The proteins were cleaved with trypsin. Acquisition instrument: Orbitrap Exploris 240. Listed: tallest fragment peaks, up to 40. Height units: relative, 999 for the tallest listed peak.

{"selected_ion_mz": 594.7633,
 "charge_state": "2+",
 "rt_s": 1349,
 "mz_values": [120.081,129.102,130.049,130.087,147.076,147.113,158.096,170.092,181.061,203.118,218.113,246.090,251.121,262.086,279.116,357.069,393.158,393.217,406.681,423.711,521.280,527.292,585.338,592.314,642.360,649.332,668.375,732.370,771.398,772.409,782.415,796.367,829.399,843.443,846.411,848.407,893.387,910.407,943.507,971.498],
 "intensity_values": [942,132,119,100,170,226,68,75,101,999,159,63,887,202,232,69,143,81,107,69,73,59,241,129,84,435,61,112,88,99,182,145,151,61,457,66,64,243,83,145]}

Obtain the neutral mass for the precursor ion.
1187.512 Da; that is (m/z − 1.00728) times 2.

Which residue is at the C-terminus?
K, lysine.

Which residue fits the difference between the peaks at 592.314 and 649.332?
Measured gap 57.018 versus residue mass 57.021: a match to glycine (G).

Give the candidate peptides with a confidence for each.
FMNM[Oxidation]GAQM[Oxidation]VK (confident, 99%)

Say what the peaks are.
120.081: immonium F; 129.102: y1-H2O; 130.087: y1-NH3; 147.113: y1; 246.090: int(MN); 251.121: a2; 262.086: int(NM[Oxidation]); 279.116: b2; 393.158: b3; 393.217: y3; 521.280: y4; 585.338: y6-CH4SO; 592.314: y5; 649.332: y6; 732.370: y7-CH4SO; 796.367: y7; 846.411: y8-CH4SO; 893.387: y8-NH3; 910.407: y8

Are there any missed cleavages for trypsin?
No site was missed.